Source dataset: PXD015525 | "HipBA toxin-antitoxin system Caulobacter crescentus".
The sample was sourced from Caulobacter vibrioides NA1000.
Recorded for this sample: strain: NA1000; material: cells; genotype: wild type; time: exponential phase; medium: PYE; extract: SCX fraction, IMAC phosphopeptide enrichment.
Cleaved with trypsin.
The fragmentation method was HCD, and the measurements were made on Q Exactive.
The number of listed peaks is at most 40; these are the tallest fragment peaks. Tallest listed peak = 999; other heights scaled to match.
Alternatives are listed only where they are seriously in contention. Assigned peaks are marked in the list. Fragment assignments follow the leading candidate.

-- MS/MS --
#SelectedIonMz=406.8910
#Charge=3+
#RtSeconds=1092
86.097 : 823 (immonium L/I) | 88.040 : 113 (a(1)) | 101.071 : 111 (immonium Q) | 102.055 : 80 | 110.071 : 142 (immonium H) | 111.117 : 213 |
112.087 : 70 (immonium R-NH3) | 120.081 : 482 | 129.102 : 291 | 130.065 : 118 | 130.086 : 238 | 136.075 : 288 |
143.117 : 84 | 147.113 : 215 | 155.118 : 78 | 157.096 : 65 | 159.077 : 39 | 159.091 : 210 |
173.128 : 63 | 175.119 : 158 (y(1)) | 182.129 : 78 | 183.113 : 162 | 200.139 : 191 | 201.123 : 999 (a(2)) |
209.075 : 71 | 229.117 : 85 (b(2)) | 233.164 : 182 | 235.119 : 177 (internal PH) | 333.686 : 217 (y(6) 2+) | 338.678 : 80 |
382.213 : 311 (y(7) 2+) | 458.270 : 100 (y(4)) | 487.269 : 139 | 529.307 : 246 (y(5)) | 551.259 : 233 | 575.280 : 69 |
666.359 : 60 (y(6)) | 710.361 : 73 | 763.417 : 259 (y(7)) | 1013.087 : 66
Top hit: DLQVPHAVSPR (confidence 99%)
Chemical formula: C53H87N17O16; Calculated mass: 1217.6517 Da; Precursor error: -0.4 ppm; Intensity explained: 50%; Bond coverage: 6 of 10; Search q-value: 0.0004; Protein match: Metal-dependent hydrolase (CCNA_02012, A0A0H3C8R5); Protein's organism: Caulobacter vibrioides; Stretches of unproven order: D1-L2, Q3-V4, V8-P10